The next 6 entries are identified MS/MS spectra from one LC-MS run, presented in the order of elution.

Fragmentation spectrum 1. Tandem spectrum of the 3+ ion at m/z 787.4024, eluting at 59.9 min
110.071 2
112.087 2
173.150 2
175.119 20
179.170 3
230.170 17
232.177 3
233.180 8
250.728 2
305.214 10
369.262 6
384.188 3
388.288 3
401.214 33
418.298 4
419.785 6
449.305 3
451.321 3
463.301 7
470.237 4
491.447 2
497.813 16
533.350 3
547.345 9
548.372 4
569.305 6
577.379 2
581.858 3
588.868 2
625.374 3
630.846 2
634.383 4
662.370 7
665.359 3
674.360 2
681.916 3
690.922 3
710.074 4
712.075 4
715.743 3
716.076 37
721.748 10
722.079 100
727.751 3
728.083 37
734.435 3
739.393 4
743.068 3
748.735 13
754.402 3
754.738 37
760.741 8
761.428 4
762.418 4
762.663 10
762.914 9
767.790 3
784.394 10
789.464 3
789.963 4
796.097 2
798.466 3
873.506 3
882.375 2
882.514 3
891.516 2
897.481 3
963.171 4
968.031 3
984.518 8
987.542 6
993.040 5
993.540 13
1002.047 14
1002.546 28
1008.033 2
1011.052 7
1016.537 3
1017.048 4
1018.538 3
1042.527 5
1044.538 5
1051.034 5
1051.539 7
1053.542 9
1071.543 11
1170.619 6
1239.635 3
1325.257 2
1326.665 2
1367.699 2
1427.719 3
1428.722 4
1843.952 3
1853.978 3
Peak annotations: y1 +R (175.12); y3 +PE (401.21); y7 (882.38); b1++ +[TMTpro]-K[TMTpro] (369.26); b2++ +T (419.79); b3++ +S (463.30); y3-NH3 (384.19); y4-H3PO4 (470.24); y5-H3PO4 (569.31); y7-H3PO4 (784.39); y8-H3PO4 (897.48); y9-H3PO4 (984.52); y10-H3PO4 (1071.54); y11-H3PO4 (1170.62); b4-H3PO4++ (497.81); b5-H3PO4++ (547.35); b6-H2O++ (630.85); b7-H3PO4++ (634.38); b7-H2O++ (674.36); b8-H3PO4++ (690.92); b9-H3PO4++ (734.44); b10-H3PO4++ (798.47); b14-H3PO4++ (1044.54); p-H3PO4+++ (754.74); Imm-R-NH3 (112.09); intact tag (305.21)
Hits:
1) [TMTpro]-K[TMTpro]TSS[Phospho]VSSISQVS[Phospho]PER, probability 95%
PTMs: a TMTpro tag on the N-terminus, a TMTpro tag on K1, phosphorylation on S4 and phosphorylation on S12
Elemental formula: C81[13C]14H166N22[15N]4O38P2
Calculated mass: 2359.1683 Da
Residues the ladder does not order: S4-I8, S9-S12, P13-E14

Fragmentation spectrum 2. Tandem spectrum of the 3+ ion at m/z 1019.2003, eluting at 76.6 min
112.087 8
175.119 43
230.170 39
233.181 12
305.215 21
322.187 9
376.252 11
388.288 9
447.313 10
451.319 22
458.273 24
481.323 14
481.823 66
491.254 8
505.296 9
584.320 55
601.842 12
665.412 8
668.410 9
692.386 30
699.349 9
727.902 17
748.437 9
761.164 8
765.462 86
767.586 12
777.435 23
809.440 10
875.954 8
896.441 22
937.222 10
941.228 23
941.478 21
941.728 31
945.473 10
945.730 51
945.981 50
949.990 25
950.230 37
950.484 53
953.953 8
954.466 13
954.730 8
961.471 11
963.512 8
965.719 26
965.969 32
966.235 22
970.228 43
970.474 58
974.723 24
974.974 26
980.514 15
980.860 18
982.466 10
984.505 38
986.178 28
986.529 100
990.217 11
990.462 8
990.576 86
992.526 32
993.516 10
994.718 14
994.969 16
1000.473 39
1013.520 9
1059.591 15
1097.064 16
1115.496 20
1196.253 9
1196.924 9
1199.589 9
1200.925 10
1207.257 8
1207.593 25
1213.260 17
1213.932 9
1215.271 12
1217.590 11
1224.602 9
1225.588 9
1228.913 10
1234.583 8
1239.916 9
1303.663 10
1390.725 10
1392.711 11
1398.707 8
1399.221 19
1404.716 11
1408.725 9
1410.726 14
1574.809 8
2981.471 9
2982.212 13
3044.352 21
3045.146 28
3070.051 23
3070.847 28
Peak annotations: y1 +R (175.12); y4 +PSV (458.27); y6 +PL (668.41); y7 +P (765.46); y9 +PQ (990.58); b1 +[TMTpro]-A (376.25); b2 +E (505.30); b7++ (692.39); b8++ +A (727.90); b9++ +V (777.44); b12++ +TED (949.99); y7-NH3 (748.44); y10-H3PO4 (1059.59); y12-H3PO4 (1303.66); y13-H3PO4 (1404.72); y15-H3PO4 (1574.81); b12-NH3++ (941.48); b13-H3PO4++ (984.51); b15-H3PO4++ (1097.06); b17-NH3++ (1234.58); p-H3PO4+++ (986.53); p-NH3+++ (1013.52); Imm-R-NH3 (112.09); intact tag (305.22); b12++ iso1 (950.48)
Hits:
1) [TMTpro]-AETTEK[TMTpro]DAVTEDS[Phospho]PQPPLPSVR, probability 90%
PTMs: a TMTpro tag on the N-terminus, a TMTpro tag on K6 and phosphorylation on S13
Elemental formula: C116[13C]14H214N29[15N]4O48P
Calculated mass: 3054.5408 Da
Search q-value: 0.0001
Residues the ladder does not order: T3-D7, T10-D12, P14-Q15, P17-L18, P19-V21

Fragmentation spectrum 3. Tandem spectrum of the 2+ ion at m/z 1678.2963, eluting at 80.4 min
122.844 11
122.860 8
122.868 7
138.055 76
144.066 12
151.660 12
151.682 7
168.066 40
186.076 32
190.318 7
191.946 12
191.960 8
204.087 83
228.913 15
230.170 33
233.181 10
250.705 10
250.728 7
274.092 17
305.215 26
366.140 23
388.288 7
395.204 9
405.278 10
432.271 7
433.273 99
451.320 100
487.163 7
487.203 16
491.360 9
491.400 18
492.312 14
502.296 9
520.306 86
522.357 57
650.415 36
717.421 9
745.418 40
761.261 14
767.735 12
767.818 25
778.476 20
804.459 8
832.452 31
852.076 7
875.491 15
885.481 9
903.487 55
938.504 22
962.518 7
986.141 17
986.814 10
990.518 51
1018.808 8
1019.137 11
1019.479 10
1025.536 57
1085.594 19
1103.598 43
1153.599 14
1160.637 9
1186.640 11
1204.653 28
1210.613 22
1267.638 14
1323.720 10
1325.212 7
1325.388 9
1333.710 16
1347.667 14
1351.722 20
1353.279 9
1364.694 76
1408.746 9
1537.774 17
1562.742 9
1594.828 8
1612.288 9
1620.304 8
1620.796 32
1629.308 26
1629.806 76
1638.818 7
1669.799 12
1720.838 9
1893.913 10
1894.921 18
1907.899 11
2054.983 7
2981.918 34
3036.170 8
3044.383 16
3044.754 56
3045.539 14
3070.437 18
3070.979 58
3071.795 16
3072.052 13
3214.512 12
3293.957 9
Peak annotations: y1 +K[TMTpro] (451.32); y2 +A (522.36); y3 +Q (650.42); y4 +Q (778.48); y5 +C[Carbamidomethyl] (938.50); y6 +S (1025.54); y7 +Q (1153.60); y8 +G (1210.61); y9 +G (1267.64); y10 +P (1364.69); b1 +[TMTpro]-Q (433.27); b2 +S (520.31); b4 +PQ (745.42); b5 +S (832.45); b6 +A (903.49); b7 +S (990.52); b8 +L (1103.60); b9 +T (1204.65); b10 +F (1351.72); b11 +G (1408.75); b12 +E (1537.77); y10-NH3 (1347.67); y12-H3PO4 (1562.74); y14-H3PO4 (1720.84); b2-H2O (502.30); b6-H2O (885.48); b8-H2O (1085.59); b9-H2O (1186.64); b10-H2O (1333.71); b16-H3PO4 (1893.91); a1 (405.28); a2 (492.31); a4 (717.42); a5 (804.46); a6 (875.49); a7 (962.52); a10 (1323.72); p-H3PO4++ (1629.31); p-NH3++ (1669.80); intact tag (305.22); p-H3PO4++ iso1 (1629.81); b16-H3PO4 iso1 (1894.92)
Hits:
1) [TMTpro]-QSPQSASLTFGEGTES[Phospho]PGGQSC[Carbamidomethyl]QQAK[TMTpro], probability 90%
2) [TMTpro]-QSPQSASLTFGEGT[Phospho]ESPGGQSC[Carbamidomethyl]QQAK[TMTpro], probability 10%
Same sequence; the site is what is uncertain.
PTMs: a TMTpro tag on the N-terminus, phosphorylation on S16, carbamidomethylation on C22 and a TMTpro tag on K26
Elemental formula: C124[13C]14H222N35[15N]4O53PS
Calculated mass: 3354.5685 Da
Residues the ladder does not order: P3-Q4, G13-S16

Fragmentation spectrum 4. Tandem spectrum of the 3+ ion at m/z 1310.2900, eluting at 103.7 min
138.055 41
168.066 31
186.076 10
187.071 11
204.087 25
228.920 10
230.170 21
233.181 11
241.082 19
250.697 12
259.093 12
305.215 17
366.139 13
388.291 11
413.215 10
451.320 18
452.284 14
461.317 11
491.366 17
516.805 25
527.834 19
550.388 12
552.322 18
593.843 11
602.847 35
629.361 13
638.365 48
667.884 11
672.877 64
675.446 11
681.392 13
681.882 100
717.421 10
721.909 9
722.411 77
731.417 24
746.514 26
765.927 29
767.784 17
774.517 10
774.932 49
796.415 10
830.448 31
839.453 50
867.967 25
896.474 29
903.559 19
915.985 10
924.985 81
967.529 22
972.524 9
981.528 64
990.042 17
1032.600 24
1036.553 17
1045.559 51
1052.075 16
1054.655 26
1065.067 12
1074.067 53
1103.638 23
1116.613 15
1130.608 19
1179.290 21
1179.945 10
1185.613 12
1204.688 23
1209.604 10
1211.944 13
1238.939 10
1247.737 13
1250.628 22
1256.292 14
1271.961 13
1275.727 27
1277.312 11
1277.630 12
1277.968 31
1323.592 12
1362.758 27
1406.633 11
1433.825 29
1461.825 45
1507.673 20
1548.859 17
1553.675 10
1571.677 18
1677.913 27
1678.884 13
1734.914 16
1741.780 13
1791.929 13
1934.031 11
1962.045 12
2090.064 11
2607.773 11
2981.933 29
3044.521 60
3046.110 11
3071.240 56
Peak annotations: b1 +[TMTpro]-R (461.32); b3 +LT (675.45); b4 +V (774.52); b5 +E (903.56); b5++ (452.28); b6 +E (1032.60); b6++ (516.81); b7 +A (1103.64); b7++ (552.32); b8 +T (1204.69); b8++ (602.85); b9 +A (1275.73); b9++ (638.37); b10 +S (1362.76); b10++ (681.88); b11 +V (1461.83); b11++ (731.42); b12 +S (1548.86); b12++ (774.93); b13 +E (1677.91); b13++ (839.45); b14 +G (1734.91); b14++ (867.97); b15 +G (1791.93); b15++ (896.47); b16++ +G (924.99); b17 +L (1962.05); b17++ (981.53); b18++ +Q (1045.56); b19++ +G (1074.07); b20++ +I (1130.61); y2-H2O (187.07); y9-H3PO4 (1323.59); y11-H3PO4 (1571.68); y13-H3PO4 (1741.78); b8-H2O++ (593.84); b9-H2O++ (629.36); b10-H2O++ (672.88); b11-H2O++ (722.41); b12-H2O++ (765.93); b13-H2O++ (830.45); b16-H2O++ (915.99); b17-H2O++ (972.52); b18-H2O++ (1036.55); b19-H2O++ (1065.07); a9 (1247.74); a11 (1433.83); p-H3PO4+++ (1277.63); EE-H2O internal (241.08); EE internal (259.09); TM[Oxidation]K[TMTpro] internal (681.39); TM[Oxidation]K[TMTpro]D internal (796.42); intact tag (305.22); p-H3PO4+++ iso1 (1277.97)
Hits:
1) [TMTpro]-RLTVEEATASVSEGGGLQGITM[Oxidation]K[TMTpro]DS[Phospho]DEEEEG, probability 95%
PTMs: a TMTpro tag on the N-terminus, oxidation on M22, a TMTpro tag on K23 and phosphorylation on S25
Elemental formula: C146[13C]14H265N38[15N]4O67PS
Calculated mass: 3927.8430 Da
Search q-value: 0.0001
Residues the ladder does not order: L2-T3, T21-G31

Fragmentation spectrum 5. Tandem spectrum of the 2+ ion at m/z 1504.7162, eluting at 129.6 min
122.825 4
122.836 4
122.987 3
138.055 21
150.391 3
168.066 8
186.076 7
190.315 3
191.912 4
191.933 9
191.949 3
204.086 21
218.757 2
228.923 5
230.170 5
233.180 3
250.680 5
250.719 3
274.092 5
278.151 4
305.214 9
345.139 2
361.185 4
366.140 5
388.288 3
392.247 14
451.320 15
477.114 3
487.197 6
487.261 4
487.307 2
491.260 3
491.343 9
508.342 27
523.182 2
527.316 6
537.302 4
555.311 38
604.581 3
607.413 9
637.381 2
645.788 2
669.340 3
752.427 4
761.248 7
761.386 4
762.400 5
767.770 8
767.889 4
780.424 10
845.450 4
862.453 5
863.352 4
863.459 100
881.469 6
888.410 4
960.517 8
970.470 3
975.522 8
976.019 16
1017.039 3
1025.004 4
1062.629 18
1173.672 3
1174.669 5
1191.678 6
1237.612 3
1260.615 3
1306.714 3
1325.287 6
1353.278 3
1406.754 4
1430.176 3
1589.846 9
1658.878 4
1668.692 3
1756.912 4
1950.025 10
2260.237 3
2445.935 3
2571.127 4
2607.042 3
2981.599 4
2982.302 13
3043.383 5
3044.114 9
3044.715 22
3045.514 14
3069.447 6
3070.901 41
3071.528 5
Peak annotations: y1 +K[TMTpro] (451.32); y2 +G (508.34); y3 +V (607.41); y7 (1062.63); y8 +E (1191.68); y9 +D (1306.71); y12 +PSV (1589.85); b1 +[TMTpro]-S (392.25); b2 +Y (555.31); b4 +PQ (780.42); y8-H2O (1173.67); y13-H3PO4 (1658.88); y16-H3PO4 (1950.03); y16-H3PO4++ (975.52); b2-H2O (537.30); b4-H2O (762.40); b5-H3PO4 (863.46); b6-H3PO4 (960.52); a2 (527.32); a4 (752.43); intact tag (305.21); y16-H3PO4++ iso1 (976.02)
Hits:
1) [TMTpro]-SYPQT[Phospho]PPPS[Phospho]PSVDEPNMLVGK[TMTpro], probability 95%
PTMs: a TMTpro tag on the N-terminus, phosphorylation on T5, phosphorylation on S9 and a TMTpro tag on K21
Elemental formula: C115[13C]14H206N26[15N]4O45P2S
Calculated mass: 3007.4300 Da
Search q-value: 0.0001
Residues the ladder does not order: P3-Q4, T5-S9, P10-V12, P15-L18

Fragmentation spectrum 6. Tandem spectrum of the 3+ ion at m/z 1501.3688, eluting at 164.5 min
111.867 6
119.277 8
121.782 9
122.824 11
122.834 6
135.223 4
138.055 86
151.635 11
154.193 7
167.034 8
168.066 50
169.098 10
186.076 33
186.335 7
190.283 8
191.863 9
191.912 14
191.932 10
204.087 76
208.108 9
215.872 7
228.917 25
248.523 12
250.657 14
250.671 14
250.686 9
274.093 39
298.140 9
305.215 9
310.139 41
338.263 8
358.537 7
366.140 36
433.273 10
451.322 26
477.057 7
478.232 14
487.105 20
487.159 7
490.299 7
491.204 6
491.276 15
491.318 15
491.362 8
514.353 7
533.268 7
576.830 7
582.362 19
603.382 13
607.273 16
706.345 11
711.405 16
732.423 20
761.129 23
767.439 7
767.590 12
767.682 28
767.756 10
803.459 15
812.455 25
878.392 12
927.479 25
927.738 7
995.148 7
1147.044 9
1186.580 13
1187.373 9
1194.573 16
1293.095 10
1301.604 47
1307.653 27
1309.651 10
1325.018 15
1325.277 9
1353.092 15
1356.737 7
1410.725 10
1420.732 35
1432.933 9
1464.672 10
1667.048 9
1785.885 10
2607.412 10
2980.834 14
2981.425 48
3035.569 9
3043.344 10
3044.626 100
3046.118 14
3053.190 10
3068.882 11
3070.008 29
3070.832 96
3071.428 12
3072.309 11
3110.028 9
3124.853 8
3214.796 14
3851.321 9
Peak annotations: y1 +K[TMTpro] (451.32); y2 +M (582.36); y3 +E (711.41); y4 +T (812.46); y5 +D (927.48); y7 +C[Carbamidomethyl]V (1186.58); y8 +D (1301.60); y9 +Y (1464.67); y17++ (1147.04); b1 +[TMTpro]-Q (433.27); b2 +G (490.30); b3 +L (603.38); b4 +E (732.42); b5 +A (803.46); b8 +M[Oxidation]DE (1194.57); b9 +I (1307.65); b10 +L (1420.73); y20-NH3++ (1293.10); b10-CH4SO (1356.74); intact tag (305.22)
Hits:
1) [TMTpro]-QGLEAM[Oxidation]DEILSS[Phospho]PEPPDPAEVGDLFYDC[Carbamidomethyl]VDTEMK[TMTpro], probability 85%
2) [TMTpro]-QGLEAM[Oxidation]DEILS[Phospho]SPEPPDPAEVGDLFYDC[Carbamidomethyl]VDTEMK[TMTpro], probability 15%
Same sequence; the site is what is uncertain.
PTMs: a TMTpro tag on the N-terminus, oxidation on M6, phosphorylation on S12, carbamidomethylation on C28 and a TMTpro tag on K34
Elemental formula: C179[13C]14H300N39[15N]4O71PS3
Calculated mass: 4501.0437 Da
Residues the ladder does not order: M6-E8, S11-D17, P18-F25, C28-V29

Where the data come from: The origin of the sample is Mus musculus. Whole brains snap-frozen, trypsin-digested, fractionated by solid-phase extraction; phosphopeptides enriched by site-specific antibody immunoaffinity (protein A beads); LC-MS/MS on Orbitrap Fusion. The sample: material: whole brain; time: postnatal day 21; extract: phosphopeptide immunoaffinity enrichment. The digesting enzyme was trypsin. The instrument was Orbitrap Fusion, and the fragmentation method was HCD.